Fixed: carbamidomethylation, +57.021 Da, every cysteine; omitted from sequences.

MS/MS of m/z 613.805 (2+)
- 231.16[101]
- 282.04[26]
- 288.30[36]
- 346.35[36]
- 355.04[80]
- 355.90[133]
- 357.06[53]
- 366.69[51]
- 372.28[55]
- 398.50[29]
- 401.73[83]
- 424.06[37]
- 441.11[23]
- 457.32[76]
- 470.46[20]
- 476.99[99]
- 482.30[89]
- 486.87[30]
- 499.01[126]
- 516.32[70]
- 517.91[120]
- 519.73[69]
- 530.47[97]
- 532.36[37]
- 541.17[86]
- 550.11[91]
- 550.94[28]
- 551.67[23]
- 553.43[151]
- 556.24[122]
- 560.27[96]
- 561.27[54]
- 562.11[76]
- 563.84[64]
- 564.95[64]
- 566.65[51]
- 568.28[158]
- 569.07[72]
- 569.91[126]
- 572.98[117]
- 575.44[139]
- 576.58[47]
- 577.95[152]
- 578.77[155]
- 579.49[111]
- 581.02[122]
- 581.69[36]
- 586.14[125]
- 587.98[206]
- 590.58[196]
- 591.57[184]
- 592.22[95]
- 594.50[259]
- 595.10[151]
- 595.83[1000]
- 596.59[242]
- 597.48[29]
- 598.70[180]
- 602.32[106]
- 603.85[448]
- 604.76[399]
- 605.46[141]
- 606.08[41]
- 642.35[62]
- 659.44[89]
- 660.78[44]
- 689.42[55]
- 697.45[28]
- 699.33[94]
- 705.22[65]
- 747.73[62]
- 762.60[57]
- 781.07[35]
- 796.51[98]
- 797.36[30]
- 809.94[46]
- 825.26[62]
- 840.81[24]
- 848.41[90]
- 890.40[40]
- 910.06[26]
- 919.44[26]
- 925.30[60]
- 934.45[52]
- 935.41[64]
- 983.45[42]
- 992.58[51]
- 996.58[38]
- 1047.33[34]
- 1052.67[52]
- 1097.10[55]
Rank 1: TEAEHEEILR
How sure: 99%
Modifications: none | Molecular formula: C51H83N15O20 | Share of listed intensity explained: 11% | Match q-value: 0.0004 | Protein's organism: Eubacterium limosum | Neutral mass: 1225.595 Da | Order taken from the database: T1-E2, A3-E4, E7-I8
Assignments:
ion	m/z
b2	231.16
y2	288.30
y8 2+	499.01
y4	530.47
b5-H2O	550.11
b5-H2O isotope	550.94
b5	568.28
y5-NH3	642.35
y5	659.44
b6	697.45
y6	796.51
y6 isotope	797.36
y8	996.58
b9	1052.67

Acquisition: The material is from Eubacterium limosum. Cleaved with trypsin. Run on Orbitrap Fusion. Fragment m/z values are accurate only to about 0.5.